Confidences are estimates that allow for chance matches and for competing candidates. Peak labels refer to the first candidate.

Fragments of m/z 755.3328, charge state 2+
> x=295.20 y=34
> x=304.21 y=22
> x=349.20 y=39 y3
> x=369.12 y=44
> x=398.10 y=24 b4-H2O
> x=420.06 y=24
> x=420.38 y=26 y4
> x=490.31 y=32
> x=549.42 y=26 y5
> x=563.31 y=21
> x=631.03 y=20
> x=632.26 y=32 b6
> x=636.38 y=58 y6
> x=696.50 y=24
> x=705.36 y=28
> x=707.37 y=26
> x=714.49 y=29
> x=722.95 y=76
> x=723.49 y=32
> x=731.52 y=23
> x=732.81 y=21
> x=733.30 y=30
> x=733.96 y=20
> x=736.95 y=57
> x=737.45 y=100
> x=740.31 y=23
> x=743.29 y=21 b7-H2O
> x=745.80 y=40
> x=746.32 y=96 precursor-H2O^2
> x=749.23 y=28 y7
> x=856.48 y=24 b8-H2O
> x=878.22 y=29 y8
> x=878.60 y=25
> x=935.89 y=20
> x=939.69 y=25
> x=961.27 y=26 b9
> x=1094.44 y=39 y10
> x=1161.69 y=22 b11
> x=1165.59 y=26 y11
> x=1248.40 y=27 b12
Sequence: SEQASEELSEASSR, 99%
Modifications: none
Calculated monoisotopic mass: 1508.6591 Da
Bond coverage: 9 of 13
Protein match: PDZ domain-containing protein (AB1Y20_018015, A0AB34JNM7)
Protein's organism: Prymnesium parvum
Precursor neutral mass: 1508.651 Da
Residues the ladder does not order: S1-Q3, S5-E6, S13-R14

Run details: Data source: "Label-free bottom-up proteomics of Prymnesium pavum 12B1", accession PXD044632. The sample comes from Prymnesium parvum. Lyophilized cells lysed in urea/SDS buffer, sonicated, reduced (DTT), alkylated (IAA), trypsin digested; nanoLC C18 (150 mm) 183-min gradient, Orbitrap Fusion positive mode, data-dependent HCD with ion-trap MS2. The sample: strain: 12B1; material: lyophilized cell pellet; extract: tryptic peptides (urea/SDS lysate). The protease here was trypsin. The instrument in this experiment was Orbitrap Fusion; ions were fragmented by CID. MS2 resolution: low (0.5 m/z tolerance).